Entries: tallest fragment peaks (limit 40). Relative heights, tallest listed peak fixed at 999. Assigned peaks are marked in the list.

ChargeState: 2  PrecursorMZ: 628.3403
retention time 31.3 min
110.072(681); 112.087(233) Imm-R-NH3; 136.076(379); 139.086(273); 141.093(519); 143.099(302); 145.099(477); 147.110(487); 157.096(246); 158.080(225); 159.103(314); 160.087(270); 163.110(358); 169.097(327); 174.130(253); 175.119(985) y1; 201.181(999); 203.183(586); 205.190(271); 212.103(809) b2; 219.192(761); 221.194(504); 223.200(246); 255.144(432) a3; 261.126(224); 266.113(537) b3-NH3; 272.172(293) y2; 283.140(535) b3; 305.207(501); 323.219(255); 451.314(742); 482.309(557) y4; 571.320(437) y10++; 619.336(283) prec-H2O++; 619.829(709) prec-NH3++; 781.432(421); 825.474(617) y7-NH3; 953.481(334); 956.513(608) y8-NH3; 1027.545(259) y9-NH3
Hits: {"NPAMGFRPLPR": "almost certain, 99%"}
Modified residues: none
Elemental formula: C56H90N18O13S
Precursor error: +0.4 ppm
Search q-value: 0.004
Measured neutral mass: 1254.666 Da
Residues whose order the peaks leave open: M4-R7, P8-L9

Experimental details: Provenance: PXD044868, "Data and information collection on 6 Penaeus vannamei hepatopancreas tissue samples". The analysed material came from Penaeus vannamei. The sample: material: hepatopancreas; treatment: white spot syndrome virus infection; time: 12 h post infection. The digestion used trypsin. The mass spectrometer was Q Exactive HF.